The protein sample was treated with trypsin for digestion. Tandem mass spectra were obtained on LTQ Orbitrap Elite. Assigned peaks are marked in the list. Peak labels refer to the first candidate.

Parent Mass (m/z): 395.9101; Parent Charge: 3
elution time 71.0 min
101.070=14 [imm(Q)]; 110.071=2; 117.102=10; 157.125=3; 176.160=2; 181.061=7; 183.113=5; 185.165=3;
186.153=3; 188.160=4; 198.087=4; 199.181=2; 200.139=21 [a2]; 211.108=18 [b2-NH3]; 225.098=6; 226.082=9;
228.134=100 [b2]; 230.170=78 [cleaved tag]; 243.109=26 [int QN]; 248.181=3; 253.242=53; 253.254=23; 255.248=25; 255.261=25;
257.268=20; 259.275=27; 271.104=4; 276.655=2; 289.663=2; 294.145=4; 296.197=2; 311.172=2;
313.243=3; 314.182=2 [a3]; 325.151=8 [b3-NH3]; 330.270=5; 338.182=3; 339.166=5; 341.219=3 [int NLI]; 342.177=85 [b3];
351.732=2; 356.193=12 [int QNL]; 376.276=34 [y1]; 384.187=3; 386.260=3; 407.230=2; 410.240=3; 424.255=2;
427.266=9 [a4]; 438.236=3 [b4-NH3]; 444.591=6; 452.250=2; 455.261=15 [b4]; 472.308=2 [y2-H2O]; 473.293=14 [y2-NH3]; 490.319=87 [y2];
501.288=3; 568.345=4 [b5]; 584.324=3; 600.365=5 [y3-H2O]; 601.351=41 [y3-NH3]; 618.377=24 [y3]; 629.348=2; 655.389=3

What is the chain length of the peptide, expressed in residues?
Peptide length = 8 residues.

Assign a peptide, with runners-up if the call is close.
VQNLIQNK[TMT6plex] [0.99]

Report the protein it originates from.
Vitellogenin (MGAL_10B083961, A0A8B6F3S5), residues 1716 to 1723.

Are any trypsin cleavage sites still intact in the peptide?
None.